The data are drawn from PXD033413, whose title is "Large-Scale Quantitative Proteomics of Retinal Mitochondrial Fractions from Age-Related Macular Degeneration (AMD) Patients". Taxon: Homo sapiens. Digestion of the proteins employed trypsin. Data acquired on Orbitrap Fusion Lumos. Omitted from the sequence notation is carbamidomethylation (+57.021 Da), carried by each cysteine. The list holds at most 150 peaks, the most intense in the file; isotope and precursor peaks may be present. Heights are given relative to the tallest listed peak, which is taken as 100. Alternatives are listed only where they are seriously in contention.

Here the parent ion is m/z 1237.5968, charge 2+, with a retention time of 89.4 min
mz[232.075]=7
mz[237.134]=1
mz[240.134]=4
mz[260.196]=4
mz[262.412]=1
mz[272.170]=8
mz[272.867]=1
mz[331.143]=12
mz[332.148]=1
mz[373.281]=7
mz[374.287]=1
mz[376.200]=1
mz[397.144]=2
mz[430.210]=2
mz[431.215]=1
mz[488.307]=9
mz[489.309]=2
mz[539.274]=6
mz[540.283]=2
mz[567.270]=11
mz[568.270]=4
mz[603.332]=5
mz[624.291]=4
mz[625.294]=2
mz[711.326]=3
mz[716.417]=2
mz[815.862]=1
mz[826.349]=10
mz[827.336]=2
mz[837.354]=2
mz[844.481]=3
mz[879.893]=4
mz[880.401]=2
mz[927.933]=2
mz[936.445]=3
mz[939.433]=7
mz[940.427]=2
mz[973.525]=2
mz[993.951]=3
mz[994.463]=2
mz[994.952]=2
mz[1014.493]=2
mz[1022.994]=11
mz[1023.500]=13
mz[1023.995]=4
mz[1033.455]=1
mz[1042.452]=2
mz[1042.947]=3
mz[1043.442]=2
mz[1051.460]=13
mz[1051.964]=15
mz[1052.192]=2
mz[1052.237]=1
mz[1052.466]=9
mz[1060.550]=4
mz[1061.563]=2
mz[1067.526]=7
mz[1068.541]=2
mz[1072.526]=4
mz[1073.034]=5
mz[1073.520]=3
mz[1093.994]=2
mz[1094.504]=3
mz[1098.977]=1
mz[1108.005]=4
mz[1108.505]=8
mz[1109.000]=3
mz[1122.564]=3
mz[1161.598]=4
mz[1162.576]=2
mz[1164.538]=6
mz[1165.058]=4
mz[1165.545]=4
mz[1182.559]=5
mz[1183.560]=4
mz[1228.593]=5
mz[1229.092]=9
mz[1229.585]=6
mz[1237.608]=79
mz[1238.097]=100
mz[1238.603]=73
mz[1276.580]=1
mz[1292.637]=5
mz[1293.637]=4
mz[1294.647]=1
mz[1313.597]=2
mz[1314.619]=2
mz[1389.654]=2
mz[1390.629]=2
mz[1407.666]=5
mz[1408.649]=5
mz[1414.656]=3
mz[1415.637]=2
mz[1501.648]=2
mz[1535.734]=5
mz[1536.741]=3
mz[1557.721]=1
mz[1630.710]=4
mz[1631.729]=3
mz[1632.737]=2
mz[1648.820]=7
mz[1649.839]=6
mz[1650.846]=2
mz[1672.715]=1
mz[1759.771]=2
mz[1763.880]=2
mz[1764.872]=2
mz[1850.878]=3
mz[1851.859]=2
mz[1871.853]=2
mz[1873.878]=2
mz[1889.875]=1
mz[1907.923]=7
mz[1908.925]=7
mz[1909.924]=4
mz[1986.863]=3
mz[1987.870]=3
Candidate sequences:
1) ACVVHGSDLKDMTSEQLDDILK (0.99)
PTMs: only the fixed ones
Chemical formula: C103H172N28O38S2
Calculated mass: 2473.1829 Da
Precursor mass error: -1.5 ppm
Share of listed intensity explained: 50%
Protein's organism: Homo sapiens
Measured neutral mass: 2473.179 Da
Ion assignments: 232.08 -> b2, 237.13 -> int. VH, 260.20 -> y2, 331.14 -> b3, 332.15 -> b3 isotope, 373.28 -> y3, 374.29 -> y3 isotope, 397.14 -> int. HGSD, 430.21 -> b4, 431.22 -> b4 isotope, 488.31 -> y4, 489.31 -> y4 isotope, 539.27 -> a5, 567.27 -> b5, 568.27 -> b5 isotope, 603.33 -> y5, 624.29 -> b6, 625.29 -> b6 isotope, 711.33 -> b7, 716.42 -> y6, 815.86 -> b15^2+, 826.35 -> b8, 844.48 -> y7, 879.89 -> b16^2+, 880.40 -> b16^2+ isotope, 927.93 -> b17-NH3^2+, 936.45 -> b17^2+, 939.43 -> b9, 973.53 -> y8, 993.95 -> b18^2+, 1014.49 -> y18-NH3^2+, 1022.99 -> y18^2+, 1023.50 -> y18^2+ isotope, 1024.00 -> y18^2+ 2nd isotope, 1042.45 -> b19-H2O^2+, 1042.95 -> b19-NH3^2+, 1043.44 -> b19-NH3^2+ isotope, 1051.46 -> b19^2+, 1051.96 -> b19^2+ isotope, 1052.47 -> b19^2+ 2nd isotope, 1060.55 -> y9, 1067.53 -> b10, 1072.53 -> y19^2+, 1073.03 -> y19^2+ isotope, 1108.01 -> b20^2+, 1108.51 -> b20^2+ isotope, 1109.00 -> b20^2+ 2nd isotope, 1161.60 -> y10, 1164.54 -> b21^2+, 1182.56 -> b11, 1183.56 -> b11 isotope, 1228.59 -> prec-H2O^2+, 1229.09 -> prec-H2O^2+ isotope, 1229.59 -> prec-H2O^2+ 2nd isotope, 1292.64 -> y11, 1293.64 -> y11 isotope, 1294.65 -> y11 2nd isotope, 1313.60 -> b12, 1389.65 -> y12-H2O, 1390.63 -> y12-NH3, 1407.67 -> y12, 1414.66 -> b13, 1535.73 -> y13, 1536.74 -> y13 isotope, 1630.71 -> b15, 1648.82 -> y14, 1763.88 -> y15, 1764.87 -> y15 isotope, 1850.88 -> y16, 1871.85 -> b17, 1907.92 -> y17, 1908.93 -> y17 isotope, 1909.92 -> y17 2nd isotope, 1986.86 -> b18, 1987.87 -> b18 isotope